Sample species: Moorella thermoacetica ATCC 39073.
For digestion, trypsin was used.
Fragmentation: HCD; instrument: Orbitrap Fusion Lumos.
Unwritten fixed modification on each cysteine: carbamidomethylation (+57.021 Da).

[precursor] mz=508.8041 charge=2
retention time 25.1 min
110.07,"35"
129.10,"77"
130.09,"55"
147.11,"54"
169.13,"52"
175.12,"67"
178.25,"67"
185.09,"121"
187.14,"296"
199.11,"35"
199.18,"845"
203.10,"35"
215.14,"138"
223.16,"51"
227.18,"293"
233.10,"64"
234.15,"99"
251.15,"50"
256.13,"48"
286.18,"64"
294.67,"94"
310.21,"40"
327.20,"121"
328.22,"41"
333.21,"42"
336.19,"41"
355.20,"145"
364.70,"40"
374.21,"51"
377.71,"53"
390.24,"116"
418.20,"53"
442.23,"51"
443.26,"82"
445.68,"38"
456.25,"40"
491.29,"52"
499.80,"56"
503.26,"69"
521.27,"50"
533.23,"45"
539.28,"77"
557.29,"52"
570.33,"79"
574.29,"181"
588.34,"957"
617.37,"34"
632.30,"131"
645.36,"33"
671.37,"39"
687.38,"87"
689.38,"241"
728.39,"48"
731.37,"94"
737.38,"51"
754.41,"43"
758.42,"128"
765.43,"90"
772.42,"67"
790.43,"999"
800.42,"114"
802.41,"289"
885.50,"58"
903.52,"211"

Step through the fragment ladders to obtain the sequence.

The precursor at m/z 508.8041, charge 2+, has a neutral mass of 1015.594 Da.

From the C-terminus, the y series, with water plus one proton (19.018) as its origin:
y1 147.11: +128.09 = K
y2 234.15: +87.04 = S
y3 333.21: +99.06 = V
y4 390.24: +57.03 = G
y5 491.29: +101.05 = T
y6 588.34: +97.05 = P
y7 689.38: +101.04 = T
y8 790.43: +101.05 = T
y9 903.52: +113.09 = L/I
End of the y ladder to MH+: 113.08 = L/I

b ions: N-terminus first, starting mass one proton (1.007):
b2 227.18: +226.17 = a gap consistent with L/I + L/I
b3 328.22: +101.04 = T

The matched peptide is ILTTPTGVSK, calculated mass 1015.591 Da. The masses do not tell L from I, so that choice is not read from the ladders.

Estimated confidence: confident, 99%
Peak annotations: 129.10 y1-H2O+ | 130.09 y1-NH3+ | 147.11 y1+ | 185.09 TT-H2O internal | 199.11 TP internal | 199.18 a2+ | 203.10 TT internal | 227.18 b2+ | 234.15 y2+ | 256.13 PTG internal | 294.67 y6++ | 310.21 b3-H2O+ | 328.22 b3+ | 333.21 y3+ | 336.19 y7-H2O++ | 355.20 PTGV internal | 390.24 y4+ | 442.23 PTGVS internal | 443.26 y9-H2O++ | 491.29 y5+ | 499.80 p-H2O++ | 570.33 y6-H2O+ | 588.34 y6+ | 671.37 y7-H2O+ | 689.38 y7+ | 772.42 y8-H2O+ | 790.43 y8+ | 885.50 y9-H2O+ | 903.52 y9+
Probably mixed in: TLAVVDENR, 2+, precursor 508.77. Ions: 175.12 y1+ | 215.14 b2+ | 286.18 b3+ | 418.20 y3+ | 533.23 y4+ | 632.30 y5+ | 731.37 y6+ | 802.41 y7+